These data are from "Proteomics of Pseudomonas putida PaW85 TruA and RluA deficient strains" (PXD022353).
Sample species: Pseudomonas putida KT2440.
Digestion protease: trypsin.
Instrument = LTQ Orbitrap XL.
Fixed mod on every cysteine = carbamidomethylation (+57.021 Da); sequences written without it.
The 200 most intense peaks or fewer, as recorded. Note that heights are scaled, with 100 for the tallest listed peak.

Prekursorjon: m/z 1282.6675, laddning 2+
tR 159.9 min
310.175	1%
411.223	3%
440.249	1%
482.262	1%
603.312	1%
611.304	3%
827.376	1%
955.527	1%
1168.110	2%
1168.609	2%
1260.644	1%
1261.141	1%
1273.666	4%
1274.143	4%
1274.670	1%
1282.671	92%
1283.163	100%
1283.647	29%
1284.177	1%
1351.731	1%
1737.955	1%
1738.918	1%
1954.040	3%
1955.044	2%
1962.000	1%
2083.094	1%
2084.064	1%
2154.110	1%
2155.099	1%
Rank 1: SAAPLYPVRPEVAATTLTDEATYK, probability 0.90
Modified residues: none; Formula: C115H182N28O38; Monoisotopic mass: 2563.3170 Da; Error: +1.4 ppm; Share of listed intensity explained: 88%; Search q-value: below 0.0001; Species: Pseudomonas putida; Observed mass: 2563.320 Da; Order not shown by the fragments: S1-A3, P4-L5, P7-R9, P10-A13, A14-L17, T18-D19, Y23-K24
Explained peaks: y2 (310.175), y3 (411.223), b5 (440.249), y4 (482.262), b6 (603.312), y5 (611.304), y7 (827.376), b9 (955.527), y21++ (1168.110), y21++ isotope (1168.609), precursor-H2O++ (1273.666), precursor-NH3++ (1274.143), precursor++ (1282.671), precursor++ isotope (1283.163), b13 (1351.731), b17 (1737.955), b19 (1954.040), b19 isotope (1955.044), y18 (1962.000), b20 (2083.094), b21 (2154.110), b21 isotope (2155.099)